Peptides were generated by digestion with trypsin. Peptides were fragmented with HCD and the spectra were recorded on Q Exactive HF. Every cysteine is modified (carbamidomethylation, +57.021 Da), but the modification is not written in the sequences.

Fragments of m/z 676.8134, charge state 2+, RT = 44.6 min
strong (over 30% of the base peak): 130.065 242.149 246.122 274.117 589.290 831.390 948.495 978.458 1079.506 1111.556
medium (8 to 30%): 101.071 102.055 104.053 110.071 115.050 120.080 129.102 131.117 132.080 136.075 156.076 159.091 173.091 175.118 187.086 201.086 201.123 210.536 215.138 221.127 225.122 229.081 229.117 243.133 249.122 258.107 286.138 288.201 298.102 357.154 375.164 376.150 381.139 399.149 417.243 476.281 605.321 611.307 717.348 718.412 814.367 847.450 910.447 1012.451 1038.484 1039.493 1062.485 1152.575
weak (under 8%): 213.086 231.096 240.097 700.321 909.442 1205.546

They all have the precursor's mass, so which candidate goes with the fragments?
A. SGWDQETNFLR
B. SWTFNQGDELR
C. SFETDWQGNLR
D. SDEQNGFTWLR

SWTFNQGDELR, option B. Looking at matched b and y ions, we get 2 for A, 10 for B, 2 for C and 2 for D.

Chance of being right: 99%
Marked peaks: 101.071 is Q immonium, 102.055 is E immonium, 120.080 is F immonium, 159.091 is W immonium, 175.118 is y1, 215.138 is internal EL-CO, 221.127 is internal TF-CO, 225.122 is internal EL-H2O, 243.133 is internal EL, 246.122 is a2, 249.122 is internal TF, 274.117 is b2, 288.201 is y2, 357.154 is b3-H2O, 375.164 is b3, 417.243 is y3, 589.290 is y5, 700.321 is y6-NH3, 717.348 is y6, 814.367 is y7-NH3, 831.390 is y7, 978.458 is y8, 1062.485 is y9-NH3, 1079.506 is y9